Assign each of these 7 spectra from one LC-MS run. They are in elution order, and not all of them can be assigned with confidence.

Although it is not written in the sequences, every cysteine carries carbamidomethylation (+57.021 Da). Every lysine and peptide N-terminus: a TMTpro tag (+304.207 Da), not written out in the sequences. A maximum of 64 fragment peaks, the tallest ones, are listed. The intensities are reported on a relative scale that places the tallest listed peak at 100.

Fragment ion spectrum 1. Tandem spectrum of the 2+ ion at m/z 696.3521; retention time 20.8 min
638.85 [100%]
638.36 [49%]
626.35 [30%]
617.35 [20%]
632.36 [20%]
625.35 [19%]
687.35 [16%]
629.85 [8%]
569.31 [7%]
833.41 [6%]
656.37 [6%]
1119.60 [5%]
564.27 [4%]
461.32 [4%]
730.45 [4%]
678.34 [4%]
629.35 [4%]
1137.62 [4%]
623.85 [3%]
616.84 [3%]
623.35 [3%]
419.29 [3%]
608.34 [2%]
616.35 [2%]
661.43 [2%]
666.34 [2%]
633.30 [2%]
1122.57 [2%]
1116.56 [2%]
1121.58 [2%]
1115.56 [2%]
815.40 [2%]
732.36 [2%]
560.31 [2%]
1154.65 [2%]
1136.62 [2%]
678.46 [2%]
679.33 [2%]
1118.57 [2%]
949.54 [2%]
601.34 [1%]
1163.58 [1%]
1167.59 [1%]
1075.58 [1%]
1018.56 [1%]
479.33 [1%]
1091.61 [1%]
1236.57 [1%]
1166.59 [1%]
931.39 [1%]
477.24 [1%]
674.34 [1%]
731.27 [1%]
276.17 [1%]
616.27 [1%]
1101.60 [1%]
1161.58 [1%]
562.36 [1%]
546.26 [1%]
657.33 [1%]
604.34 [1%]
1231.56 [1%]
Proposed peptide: RTVS(ph)SNSTR - 85% / RTVSSNS(ph)TR - 10%
The site of the modification is ambiguous.
Ion assignments (first sequence): 276.17 (y_2+), 477.24 (y_4+), 564.27 (y_5+), 731.27 (y_6+), 931.39 (y_8+), 461.32 (b_1+), 562.36 (b_2+), 661.43 (b_3+), 546.26 (y_5-H2O+), 633.30 (y_6-H3PO4+), 732.36 (y_7-H3PO4+), 833.41 (y_8-H3PO4+), 730.45 (b_4-H3PO4+), 1018.56 (b_7-H3PO4+), 1119.60 (b_8-H3PO4+), 560.31 (b_8-H3PO4++), 687.35 (prec-H2O++)

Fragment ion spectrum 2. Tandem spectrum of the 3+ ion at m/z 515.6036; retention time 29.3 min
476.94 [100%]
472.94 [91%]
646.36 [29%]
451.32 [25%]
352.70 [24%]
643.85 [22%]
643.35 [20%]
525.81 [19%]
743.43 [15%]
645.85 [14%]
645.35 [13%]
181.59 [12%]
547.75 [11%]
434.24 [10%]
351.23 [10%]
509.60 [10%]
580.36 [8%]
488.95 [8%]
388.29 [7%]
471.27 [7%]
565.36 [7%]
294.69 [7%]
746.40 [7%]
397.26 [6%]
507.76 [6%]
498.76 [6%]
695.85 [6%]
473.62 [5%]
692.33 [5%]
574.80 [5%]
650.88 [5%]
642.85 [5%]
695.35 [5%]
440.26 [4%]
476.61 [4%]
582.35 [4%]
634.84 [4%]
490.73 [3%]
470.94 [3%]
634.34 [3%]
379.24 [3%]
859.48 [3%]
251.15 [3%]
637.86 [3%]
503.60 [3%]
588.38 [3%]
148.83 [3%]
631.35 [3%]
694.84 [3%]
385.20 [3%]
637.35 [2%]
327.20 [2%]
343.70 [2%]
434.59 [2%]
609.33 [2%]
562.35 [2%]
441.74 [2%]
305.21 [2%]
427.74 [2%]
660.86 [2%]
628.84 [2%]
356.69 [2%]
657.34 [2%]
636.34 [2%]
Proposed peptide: RSSS(ph)YEK - 60% / RSS(ph)SYEK - 20% / RS(ph)SSYEK - 15%
The site of the modification is ambiguous.
Ion assignments (first sequence): 451.32 (y_1+), 580.36 (y_2+), 743.43 (y_3+), 547.75 (b_6++), 562.35 (y_2-H2O+), 352.70 (b_4-H3PO4++), 434.24 (b_5-H3PO4++), 498.76 (b_6-H3PO4++), 509.60 (prec-H2O+++), 305.21 (tag ion)

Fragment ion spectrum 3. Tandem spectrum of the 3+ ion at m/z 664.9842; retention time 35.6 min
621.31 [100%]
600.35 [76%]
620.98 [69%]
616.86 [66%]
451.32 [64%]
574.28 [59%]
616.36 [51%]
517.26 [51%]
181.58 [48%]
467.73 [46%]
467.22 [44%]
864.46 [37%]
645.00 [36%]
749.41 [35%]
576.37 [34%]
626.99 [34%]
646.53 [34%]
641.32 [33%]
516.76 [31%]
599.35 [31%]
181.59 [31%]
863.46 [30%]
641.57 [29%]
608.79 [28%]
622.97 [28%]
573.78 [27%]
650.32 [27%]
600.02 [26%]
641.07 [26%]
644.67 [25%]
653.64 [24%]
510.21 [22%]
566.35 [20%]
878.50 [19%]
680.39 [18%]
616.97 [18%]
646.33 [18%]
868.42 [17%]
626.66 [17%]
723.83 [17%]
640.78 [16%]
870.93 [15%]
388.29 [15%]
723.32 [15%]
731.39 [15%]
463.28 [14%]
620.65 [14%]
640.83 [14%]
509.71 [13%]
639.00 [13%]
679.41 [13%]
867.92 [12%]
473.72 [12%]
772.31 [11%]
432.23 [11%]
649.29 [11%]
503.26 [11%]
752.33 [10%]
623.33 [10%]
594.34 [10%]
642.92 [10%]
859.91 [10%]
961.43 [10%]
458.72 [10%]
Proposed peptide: MGTHSDVNS(ph)NDK - 99%
Ion assignments: 451.32 (y_1+), 566.35 (y_2+), 680.39 (y_3+), 961.43 (y_5+), 731.39 (b_4+), 467.22 (b_6++), 516.76 (b_7++), 573.78 (b_8++), 749.41 (y_4-H3PO4+), 863.46 (y_5-H3PO4+), 432.23 (y_5-H3PO4++), 467.73 (b_6++ 13C)

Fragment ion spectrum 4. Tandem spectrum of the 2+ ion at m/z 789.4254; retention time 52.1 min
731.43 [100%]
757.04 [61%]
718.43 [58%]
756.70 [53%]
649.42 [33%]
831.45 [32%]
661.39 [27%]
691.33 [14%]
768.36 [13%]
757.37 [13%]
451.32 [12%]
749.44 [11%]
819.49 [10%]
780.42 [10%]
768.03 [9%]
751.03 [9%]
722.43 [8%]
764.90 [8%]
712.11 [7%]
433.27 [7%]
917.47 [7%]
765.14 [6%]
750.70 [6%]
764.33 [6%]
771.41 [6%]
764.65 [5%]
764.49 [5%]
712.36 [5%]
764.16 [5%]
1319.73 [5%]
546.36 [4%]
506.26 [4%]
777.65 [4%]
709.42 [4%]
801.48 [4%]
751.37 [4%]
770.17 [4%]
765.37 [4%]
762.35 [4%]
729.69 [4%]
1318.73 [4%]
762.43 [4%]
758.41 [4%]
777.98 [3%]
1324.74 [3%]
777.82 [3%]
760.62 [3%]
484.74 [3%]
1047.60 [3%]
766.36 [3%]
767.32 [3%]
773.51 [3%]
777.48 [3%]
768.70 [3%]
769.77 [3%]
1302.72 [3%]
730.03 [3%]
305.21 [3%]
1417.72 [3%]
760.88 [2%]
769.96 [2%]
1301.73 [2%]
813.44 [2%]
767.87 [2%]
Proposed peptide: QIDTS(ph)PTK - 95%
Ion assignments: 451.32 (y_1+), 649.42 (y_3+), 917.47 (y_5+), 433.27 (b_1+), 546.36 (b_2+), 661.39 (b_3+), 762.43 (b_4+), 819.49 (y_5-H3PO4+), 1047.60 (y_7-H3PO4+), 831.45 (b_5-H3PO4+), 780.42 (prec-H2O++), 305.21 (tag ion)

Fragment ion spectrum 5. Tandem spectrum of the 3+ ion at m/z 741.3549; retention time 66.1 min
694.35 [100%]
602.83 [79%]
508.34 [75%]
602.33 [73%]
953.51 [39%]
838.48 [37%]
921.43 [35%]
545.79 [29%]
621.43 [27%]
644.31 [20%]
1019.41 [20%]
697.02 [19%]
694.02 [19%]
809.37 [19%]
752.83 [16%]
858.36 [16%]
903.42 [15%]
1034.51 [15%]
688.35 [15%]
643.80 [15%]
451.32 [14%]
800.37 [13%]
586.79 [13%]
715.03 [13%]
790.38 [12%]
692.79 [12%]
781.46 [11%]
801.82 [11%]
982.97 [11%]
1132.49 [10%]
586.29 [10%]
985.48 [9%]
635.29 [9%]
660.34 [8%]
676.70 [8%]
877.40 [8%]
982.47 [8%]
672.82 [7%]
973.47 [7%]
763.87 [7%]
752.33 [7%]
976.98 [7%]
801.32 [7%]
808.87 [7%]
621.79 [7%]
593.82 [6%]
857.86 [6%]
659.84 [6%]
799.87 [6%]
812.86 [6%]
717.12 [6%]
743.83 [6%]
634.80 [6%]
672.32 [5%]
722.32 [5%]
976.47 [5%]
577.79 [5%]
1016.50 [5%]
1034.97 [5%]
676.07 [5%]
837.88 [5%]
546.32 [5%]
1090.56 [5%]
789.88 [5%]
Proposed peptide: ATS(ph)MEDIHDGCIGK - 75% / AT(ph)SMEDIHDGCIGK - 25%
The site of the modification is ambiguous.
Ion assignments (first sequence): 451.32 (y_1+), 508.34 (y_2+), 621.43 (y_3+), 781.46 (y_4+), 838.48 (y_5+), 953.51 (y_6+), 1090.56 (y_7+), 545.79 (y_7++), 602.33 (y_8++), 659.84 (y_9++), 789.88 (y_11++), 1019.41 (b_6+), 1132.49 (b_7+), 692.79 (b_9++), 801.32 (b_11++), 857.86 (b_12++), 546.32 (b_3-H3PO4+), 921.43 (b_6-H3PO4+), 1034.51 (b_7-H3PO4+), 586.29 (b_8-H3PO4++), 643.80 (b_9-H3PO4++), 672.32 (b_10-H3PO4++), 752.33 (b_11-H3PO4++), 808.87 (b_12-H3PO4++), 586.79 (b_8-H3PO4++ 13C), 602.83 (y_8++ 13C), 644.31 (b_9-H3PO4++ 13C), 660.34 (y_9++ 13C), 672.82 (b_10-H3PO4++ 13C), 801.82 (b_11++ 13C)

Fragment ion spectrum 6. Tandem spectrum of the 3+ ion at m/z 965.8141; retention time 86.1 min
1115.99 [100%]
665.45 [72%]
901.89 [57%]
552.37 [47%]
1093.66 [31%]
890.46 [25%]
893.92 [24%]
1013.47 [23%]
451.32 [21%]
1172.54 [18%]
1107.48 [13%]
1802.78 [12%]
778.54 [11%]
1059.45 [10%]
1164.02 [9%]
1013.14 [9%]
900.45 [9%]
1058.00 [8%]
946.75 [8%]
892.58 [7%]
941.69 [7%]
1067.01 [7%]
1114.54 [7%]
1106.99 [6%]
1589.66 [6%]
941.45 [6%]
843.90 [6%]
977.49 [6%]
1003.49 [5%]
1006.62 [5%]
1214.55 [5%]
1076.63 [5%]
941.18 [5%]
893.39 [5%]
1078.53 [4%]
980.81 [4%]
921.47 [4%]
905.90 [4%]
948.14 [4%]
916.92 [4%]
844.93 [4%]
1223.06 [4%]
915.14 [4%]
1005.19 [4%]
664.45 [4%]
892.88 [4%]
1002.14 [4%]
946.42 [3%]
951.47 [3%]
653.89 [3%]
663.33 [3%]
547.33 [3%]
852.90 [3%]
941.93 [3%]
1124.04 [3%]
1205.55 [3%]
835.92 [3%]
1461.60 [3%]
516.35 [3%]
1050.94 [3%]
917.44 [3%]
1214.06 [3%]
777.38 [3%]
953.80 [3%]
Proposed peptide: NEDNISTS(ph)DTQNVSNNIITK - 75% / NEDNISTSDT(ph)QNVSNNIITK - 20%
The site of the modification is ambiguous.
Ion assignments (first sequence): 451.32 (y_1+), 552.37 (y_2+), 665.45 (y_3+), 778.54 (y_4+), 892.58 (y_5+), 1006.62 (y_6+), 1093.66 (y_7+), 547.33 (y_7++), 653.89 (y_9++), 1003.49 (y_15++), 663.33 (b_3+), 777.38 (b_4+), 890.46 (b_5+), 977.49 (b_6+), 1078.53 (b_7+), 1461.60 (b_10+), 1589.66 (b_11+), 1802.78 (b_13+), 1076.63 (y_7-NH3+), 900.45 (y_13-H2O++), 951.47 (y_14-NH3++)

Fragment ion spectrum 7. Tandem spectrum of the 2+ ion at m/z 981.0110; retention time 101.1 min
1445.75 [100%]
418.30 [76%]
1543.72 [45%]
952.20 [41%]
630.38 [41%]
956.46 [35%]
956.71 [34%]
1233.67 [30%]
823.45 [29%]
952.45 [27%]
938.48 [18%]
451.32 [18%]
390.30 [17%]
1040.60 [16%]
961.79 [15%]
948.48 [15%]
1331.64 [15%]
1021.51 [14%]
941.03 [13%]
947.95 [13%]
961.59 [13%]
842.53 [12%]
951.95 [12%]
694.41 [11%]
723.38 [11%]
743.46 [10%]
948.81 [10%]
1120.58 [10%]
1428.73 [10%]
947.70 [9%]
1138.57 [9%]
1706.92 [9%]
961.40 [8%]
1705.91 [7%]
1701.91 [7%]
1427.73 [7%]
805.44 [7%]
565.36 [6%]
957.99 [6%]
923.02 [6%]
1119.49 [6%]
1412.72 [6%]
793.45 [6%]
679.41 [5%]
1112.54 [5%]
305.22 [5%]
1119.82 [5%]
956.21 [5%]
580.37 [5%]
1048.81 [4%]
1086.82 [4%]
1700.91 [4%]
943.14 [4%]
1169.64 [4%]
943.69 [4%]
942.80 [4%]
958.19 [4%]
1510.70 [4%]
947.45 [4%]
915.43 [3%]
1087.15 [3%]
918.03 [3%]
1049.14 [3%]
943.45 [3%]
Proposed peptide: IPDLVT(ph)DENEK - 99%
Ion assignments: 451.32 (y_1+), 580.37 (y_2+), 694.41 (y_3+), 823.45 (y_4+), 938.48 (y_5+), 1119.49 (y_6+), 1331.64 (y_8+), 1543.72 (y_10+), 418.30 (b_1+), 630.38 (b_3+), 743.46 (b_4+), 842.53 (b_5+), 1138.57 (b_7+), 1510.70 (b_10+), 805.44 (y_4-H2O+), 1021.51 (y_6-H3PO4+), 1233.67 (y_8-H3PO4+), 1445.75 (y_10-H3PO4+), 723.38 (y_10-H3PO4++), 1040.60 (b_7-H3PO4+), 1169.64 (b_8-H3PO4+), 1412.72 (b_10-H3PO4+), 390.30 (a_1+), 305.22 (tag ion)

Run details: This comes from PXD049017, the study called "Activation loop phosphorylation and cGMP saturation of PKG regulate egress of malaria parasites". Species of origin: Plasmodium falciparum 3D7. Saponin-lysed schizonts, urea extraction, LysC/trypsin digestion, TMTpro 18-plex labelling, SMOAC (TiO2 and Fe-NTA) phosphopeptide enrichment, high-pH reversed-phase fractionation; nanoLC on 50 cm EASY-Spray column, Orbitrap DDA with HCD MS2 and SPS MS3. Conditions of this sample: strain: 3D7; material: schizonts; treatment: compound 2 for 2 h then washout for 15 min; extract: phosphopeptides (SMOAC TiO2 and Fe-NTA), high pH reversed-phase fraction; tmt mix: PKG-GFP control, pkg T695A and pkg T695E lines (rapamycin treated), 3 biological x 2 technical replicates; fraction: 4. The sample was digested using trypsin. These are CID spectra acquired on Orbitrap Eclipse.